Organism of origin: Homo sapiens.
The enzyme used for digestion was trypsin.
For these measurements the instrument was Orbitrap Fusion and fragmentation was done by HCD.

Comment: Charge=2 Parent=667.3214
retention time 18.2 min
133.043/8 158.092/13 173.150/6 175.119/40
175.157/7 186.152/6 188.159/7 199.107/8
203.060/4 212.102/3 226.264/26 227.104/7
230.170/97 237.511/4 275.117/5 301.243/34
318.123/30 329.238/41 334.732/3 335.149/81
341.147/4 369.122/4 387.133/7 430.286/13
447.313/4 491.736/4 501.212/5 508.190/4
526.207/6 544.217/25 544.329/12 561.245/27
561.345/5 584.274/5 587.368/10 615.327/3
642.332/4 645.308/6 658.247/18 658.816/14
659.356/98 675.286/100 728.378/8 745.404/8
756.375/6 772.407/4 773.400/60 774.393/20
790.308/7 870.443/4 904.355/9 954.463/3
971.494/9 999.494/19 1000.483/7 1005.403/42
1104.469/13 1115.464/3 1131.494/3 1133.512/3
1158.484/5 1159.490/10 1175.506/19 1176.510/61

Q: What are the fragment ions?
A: 175.12 = y1; 335.15 = y2; 561.25 = y4; 675.29 = y5; 790.31 = y6; 904.36 = y7; 1005.40 = y8; 329.24 = b1; 430.29 = b2; 544.33 = b3; 659.36 = b4; 773.40 = b5; 870.44 = b6; 999.49 = b7; 158.09 = y1-NH3; 318.12 = y2-NH3; 544.22 = y4-NH3; 642.33 = b4-NH3; 756.38 = b5-NH3; 301.24 = a1; 745.40 = a5; 971.49 = a7; 199.11 = PE-CO internal; 212.10 = NP internal; 227.10 = PE internal; 341.15 = NPE internal; 369.12 = PEC[+57.0215]-H2O internal; 387.13 = PEC[+57.0215] internal; 133.04 = imm(C(cam)); 230.17 = whole tag

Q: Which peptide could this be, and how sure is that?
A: [+229.1629]-VTNDNPEC[+57.0215]R 0.99

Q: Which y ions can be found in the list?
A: y1, y2, y4, y5, y6, y7 and y8.

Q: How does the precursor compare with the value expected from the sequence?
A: Error -0.9 ppm vs. calculated m/z 667.3220.

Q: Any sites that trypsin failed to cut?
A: There are none.

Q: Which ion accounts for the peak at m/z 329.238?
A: The ion b1 gives the peak at m/z 329.238; it corresponds to the first residue (V), charge 1+.